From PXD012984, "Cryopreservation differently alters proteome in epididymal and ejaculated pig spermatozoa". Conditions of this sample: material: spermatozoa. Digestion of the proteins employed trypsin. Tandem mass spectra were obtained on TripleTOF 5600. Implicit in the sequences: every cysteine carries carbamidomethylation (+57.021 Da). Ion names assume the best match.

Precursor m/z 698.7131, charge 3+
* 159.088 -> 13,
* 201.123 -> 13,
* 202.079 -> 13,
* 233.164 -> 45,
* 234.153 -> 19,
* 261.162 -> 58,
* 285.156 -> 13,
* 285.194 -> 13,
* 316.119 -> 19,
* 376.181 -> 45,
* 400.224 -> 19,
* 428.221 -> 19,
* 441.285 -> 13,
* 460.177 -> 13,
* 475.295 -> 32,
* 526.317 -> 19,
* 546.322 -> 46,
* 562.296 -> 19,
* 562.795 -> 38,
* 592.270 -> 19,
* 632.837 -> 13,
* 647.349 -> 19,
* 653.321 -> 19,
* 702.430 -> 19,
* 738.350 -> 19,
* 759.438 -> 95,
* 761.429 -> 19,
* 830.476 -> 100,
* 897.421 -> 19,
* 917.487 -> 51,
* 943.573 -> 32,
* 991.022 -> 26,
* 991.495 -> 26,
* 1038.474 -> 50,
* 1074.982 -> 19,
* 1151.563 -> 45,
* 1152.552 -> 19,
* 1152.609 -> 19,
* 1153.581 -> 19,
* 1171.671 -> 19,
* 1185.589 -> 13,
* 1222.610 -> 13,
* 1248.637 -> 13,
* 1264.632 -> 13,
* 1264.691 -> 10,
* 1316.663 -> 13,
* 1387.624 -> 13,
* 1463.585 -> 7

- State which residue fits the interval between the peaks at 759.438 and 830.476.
  Gap 71.038: alanine (A), residue mass 71.037.

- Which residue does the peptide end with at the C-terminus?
  Lysine (K)

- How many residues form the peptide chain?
  Peptide length = 22 residues.

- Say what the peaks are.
  475.295 is y(5) | 546.322 is y(6) | 759.438 is y(9) | 830.476 is y(10) | 943.573 is y(11) | 1171.671 is y(13) | 917.487 is y(20)(2+) | 991.022 is y(21)(2+) | 261.162 is b(2) | 376.181 is b(3) | 738.350 is b(7) | 1038.474 is b(10) | 1151.563 is b(11) | 632.837 is b(12)(2+) | 233.164 is a(2) | 285.156 is int. AGGV

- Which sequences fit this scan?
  {"IFDAGSFGKDLLAGGVAAAVSK": "99%"}